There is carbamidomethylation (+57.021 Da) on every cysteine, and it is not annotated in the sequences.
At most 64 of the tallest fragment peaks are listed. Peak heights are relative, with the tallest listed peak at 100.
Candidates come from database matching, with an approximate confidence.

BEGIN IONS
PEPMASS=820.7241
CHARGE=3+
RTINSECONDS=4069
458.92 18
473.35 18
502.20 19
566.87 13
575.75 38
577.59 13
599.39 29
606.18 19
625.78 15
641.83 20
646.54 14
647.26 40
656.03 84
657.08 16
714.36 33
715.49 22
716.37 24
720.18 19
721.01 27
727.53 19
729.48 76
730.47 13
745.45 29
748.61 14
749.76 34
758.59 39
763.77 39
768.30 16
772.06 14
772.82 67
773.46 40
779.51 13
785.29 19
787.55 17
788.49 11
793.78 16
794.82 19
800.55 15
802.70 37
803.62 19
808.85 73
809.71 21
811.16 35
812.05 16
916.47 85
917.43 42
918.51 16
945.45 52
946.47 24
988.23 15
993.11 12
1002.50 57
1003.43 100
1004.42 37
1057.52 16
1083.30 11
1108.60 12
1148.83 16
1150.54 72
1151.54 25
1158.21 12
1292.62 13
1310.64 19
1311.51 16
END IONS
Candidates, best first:
  ETAEAICHEIGVFSPDEDISLK | highly likely
Modified residues: only the fixed ones
Share of listed intensity explained: 39%
Bond coverage: 6 of 21
Neutral mass: 2459.150 Da
Matched peaks:
  916.47 y8+
  458.92 y8++
  1003.43 y9+
  1150.54 y10+
  625.78 y11++
  502.20 b5+
  606.18 b11++
  1310.64 b12+
  656.03 b12++
  729.48 b13++
  772.82 b14++
  1057.52 b19++
  1292.62 b12-H2O+
  917.43 y8+ isotope
  1004.42 y9+ isotope
  1151.54 y10+ isotope
  1311.51 b12+ isotope

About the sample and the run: The proteins underwent trypsin digestion. The data were collected using CID fragmentation. The fragment scans are low resolution (about ±0.5 m/z).